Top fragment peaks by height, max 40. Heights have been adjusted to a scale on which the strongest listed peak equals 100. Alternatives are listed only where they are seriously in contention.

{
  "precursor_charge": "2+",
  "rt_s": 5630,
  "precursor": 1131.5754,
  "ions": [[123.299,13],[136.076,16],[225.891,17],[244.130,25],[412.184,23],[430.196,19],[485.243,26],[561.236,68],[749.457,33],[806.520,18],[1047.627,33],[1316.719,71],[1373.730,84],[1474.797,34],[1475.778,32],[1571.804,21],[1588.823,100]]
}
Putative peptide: SGVADMINTGPGN[Deamidated]GGAITGALFLK (fairly confident)
Explained intensity: 81%
Bonds covered: 9 of 23
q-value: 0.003
Source protein: Leucine aminopeptidase A1, chloroplastic (LAPA1, Q10712)
Position in protein: 507-530
Measured neutral mass: 2261.136 Da
Stretches of unproven order: S1-V3, A4-D5, P11-N13, G14-I17, T18-K24
Fragment ions: 244.130 = b(3), 412.184 = b(5)-H2O, 430.196 = b(5), 561.236 = b(6), 749.457 = y(7), 1047.627 = y(11), 1316.719 = y(14), 1373.730 = y(15), 1474.797 = y(16), 1571.804 = y(17)-NH3, 1588.823 = y(17)

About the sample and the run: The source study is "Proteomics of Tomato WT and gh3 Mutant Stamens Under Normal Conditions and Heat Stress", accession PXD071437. Origin (species): Solanum lycopersicum. The sample: strain: Micro-Tom; material: stamens from 10 mm floral buds. enzyme=trypsin. MS used: Q Exactive.